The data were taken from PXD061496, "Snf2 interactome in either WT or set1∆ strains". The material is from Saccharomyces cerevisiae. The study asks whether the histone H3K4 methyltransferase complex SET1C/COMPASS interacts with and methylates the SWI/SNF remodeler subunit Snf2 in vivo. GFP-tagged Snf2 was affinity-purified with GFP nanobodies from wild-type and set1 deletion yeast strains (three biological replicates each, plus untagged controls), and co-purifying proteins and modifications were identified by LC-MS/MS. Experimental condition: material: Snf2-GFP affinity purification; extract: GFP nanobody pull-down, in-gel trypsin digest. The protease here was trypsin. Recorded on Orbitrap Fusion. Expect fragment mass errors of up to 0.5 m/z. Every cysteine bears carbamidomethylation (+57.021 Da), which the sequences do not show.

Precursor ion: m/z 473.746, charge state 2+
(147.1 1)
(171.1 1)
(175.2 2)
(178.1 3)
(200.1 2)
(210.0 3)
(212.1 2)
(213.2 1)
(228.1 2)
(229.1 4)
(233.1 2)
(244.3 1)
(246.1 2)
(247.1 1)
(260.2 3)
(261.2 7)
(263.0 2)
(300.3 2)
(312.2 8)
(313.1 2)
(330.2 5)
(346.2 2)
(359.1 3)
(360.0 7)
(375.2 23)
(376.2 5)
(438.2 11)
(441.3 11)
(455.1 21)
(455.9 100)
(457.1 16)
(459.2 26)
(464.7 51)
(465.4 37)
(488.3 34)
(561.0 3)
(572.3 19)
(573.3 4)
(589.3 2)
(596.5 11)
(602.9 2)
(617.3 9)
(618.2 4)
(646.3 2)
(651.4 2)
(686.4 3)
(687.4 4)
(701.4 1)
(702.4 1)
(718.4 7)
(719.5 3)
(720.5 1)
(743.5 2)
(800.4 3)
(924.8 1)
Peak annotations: 147.1 y1 +K, 261.2 y2 +N, 375.2 y3 +N, 488.3 y4 +L, 617.3 y5 +E, 718.4 y6 +T, 229.1 b2 +(+27.99)-IS, 330.2 b3 +T, 459.2 b4 +E, 572.3 b5 +L, 686.4 b6 +N, 800.4 b7 +N, 312.2 b3-18, 441.3 b4-18, 464.7 prec-18^2, 376.2 y3 13C, 573.3 b5 13C, 618.2 y5 13C, 719.5 y6 13C
Leading candidate: (+27.99)-ISTELNNK
Chance of being right: 0.85
Molecular formula: C39H67N11O16 | Calculated mass: 945.4767 Da | Intensity explained: 47% | Bonds covered: 6 of 7 | Residues whose order the peaks leave open: I1-S2